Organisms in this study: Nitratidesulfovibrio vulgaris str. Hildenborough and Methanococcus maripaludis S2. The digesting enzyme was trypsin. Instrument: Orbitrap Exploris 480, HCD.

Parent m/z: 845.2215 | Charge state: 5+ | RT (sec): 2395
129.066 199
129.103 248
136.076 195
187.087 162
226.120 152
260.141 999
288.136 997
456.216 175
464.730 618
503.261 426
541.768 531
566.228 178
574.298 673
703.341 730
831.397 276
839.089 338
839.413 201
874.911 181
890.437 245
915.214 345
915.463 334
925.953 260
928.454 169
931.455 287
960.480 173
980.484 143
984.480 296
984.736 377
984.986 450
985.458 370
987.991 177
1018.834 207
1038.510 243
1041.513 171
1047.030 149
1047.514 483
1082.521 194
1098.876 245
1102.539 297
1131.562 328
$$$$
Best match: TWYDPATEKEAAKSLLDVGADVIAQHQDSPGPQEAAQER [very likely, 90%]
Calculated mass: 4221.0251 Da; Explained intensity: 62%; Protein: Membrane protein, Bmp family (DVU_1067, Q72D62); Precursor neutral mass: 4221.071 Da; Residues whose order the peaks leave open: T1-W2, Y3-D4, P5-D17, V18-D21, A24-S29, P30-G31, A36-R39
Peak identities: 129.07 = internal-GA; 136.08 = Y immonium; 226.12 = internal-PQ; 260.14 = a2; 288.14 = b2; 456.22 = y8-NH3^2+; 464.73 = y8^2+; 503.26 = y4; 541.77 = y10^2+; 566.23 = b4; 574.30 = y5; 703.34 = y6; 831.40 = y7; 874.91 = y16^2+; 928.45 = y8; 931.46 = y17^2+; 960.48 = b17^2+; 1047.51 = b29^3+; 1082.52 = y10; 1098.88 = b31^3+; 1131.56 = b21^2+